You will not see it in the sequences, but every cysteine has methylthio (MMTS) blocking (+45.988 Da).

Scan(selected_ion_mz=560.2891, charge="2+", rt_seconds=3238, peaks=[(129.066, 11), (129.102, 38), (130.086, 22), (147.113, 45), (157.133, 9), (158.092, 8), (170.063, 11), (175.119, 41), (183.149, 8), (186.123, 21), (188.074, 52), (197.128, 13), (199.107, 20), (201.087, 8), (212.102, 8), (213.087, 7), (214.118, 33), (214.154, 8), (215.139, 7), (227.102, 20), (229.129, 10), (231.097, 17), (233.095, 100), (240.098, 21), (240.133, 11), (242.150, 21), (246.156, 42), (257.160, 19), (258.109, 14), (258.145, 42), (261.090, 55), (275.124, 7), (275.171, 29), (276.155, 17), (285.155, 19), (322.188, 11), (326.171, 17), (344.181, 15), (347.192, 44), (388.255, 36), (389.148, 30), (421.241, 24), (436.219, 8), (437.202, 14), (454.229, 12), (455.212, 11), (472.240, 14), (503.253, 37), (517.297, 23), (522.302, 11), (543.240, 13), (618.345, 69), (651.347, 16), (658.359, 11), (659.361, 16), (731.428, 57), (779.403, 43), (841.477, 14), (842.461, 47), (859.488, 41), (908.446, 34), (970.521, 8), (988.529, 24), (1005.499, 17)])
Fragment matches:
ion	m/z
y1	147.11
y2	275.17
y3	388.26
y4	517.30
y5	618.35
y6	731.43
y7	859.49
y8	988.53
b2	261.09
b3	389.15
y1-H2O	129.10
y1-NH3	130.09
y2-H2O	257.16
y2-NH3	258.15
y7-H2O	841.48
y7-NH3	842.46
y7-H2O^2+	421.24
y8-H2O	970.52
a2	233.10
internal LT-H2O	197.13
internal TE-H2O	213.09
internal QL-CO	214.15
internal LT	215.14
internal TE	231.10
internal EQ-H2O	240.10
internal QL	242.15
internal EQ	258.11
internal LTE-H2O	326.17
internal LTE	344.18
internal EQLT	472.24
Possible sequences:
- MEQLTELQK (confidence 0.99)
Modified residues: none
Calculated mass: 1118.5642 Da
Bonds covered: 8 of 8
Source protein: Uncharacterized protein (AXG93_1712s1150, A0A176VYW6)
Protein's organism: Marchantia polymorpha
Neutral mass: 1118.564 Da
Order not fixed by the main ion series: none

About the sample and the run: Sample origin: Marchantia polymorpha. The proteins underwent trypsin digestion. Acquisition: HCD on Orbitrap Exploris 480.